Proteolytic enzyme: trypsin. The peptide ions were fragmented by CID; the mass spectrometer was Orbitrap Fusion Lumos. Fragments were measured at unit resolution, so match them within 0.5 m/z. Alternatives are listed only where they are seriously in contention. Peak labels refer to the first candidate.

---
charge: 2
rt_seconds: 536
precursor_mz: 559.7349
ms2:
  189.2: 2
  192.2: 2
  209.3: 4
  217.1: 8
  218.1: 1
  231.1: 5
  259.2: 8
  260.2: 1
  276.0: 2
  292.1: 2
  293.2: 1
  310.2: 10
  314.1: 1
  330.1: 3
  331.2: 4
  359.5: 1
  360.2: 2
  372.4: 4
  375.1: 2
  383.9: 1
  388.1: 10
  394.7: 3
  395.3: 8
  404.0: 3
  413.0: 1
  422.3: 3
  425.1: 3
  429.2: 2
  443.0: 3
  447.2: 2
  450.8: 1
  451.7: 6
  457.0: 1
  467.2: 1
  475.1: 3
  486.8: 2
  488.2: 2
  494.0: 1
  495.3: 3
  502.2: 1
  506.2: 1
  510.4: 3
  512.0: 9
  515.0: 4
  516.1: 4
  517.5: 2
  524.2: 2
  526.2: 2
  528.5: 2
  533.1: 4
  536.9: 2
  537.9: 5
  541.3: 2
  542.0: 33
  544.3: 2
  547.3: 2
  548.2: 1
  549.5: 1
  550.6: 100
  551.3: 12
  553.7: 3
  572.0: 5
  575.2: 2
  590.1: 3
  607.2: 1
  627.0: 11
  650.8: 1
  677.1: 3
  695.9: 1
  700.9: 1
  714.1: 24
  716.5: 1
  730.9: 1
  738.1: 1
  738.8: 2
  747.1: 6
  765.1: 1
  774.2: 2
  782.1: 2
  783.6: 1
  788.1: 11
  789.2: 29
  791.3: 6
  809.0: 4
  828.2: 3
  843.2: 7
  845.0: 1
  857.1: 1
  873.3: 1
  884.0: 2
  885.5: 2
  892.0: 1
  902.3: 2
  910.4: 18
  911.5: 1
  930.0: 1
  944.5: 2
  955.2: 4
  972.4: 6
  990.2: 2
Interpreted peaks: 310.2 [y2], 425.1 [y3], 512.0 [y4], 627.0 [y5], 714.1 [y6], 843.2 [y7], 292.1 [y2-H2O], 259.2 [b2-NH3], 388.1 [b3-NH3], 475.1 [b4-NH3], 590.1 [b5-NH3], 677.1 [b6-NH3], 955.2 [b8-NH3], 550.6 [prec-H2O++]
First choice: QFESDSDYK
Probability: 0.99
Also possible: none
Modifications: none; Formula: C48H67N11O20; Calculated mass: 1117.4564 Da; Intensity explained: 40%; Precursor neutral mass: 1117.455 Da; Residues the ladder does not order: Q1-F2, Y8-K9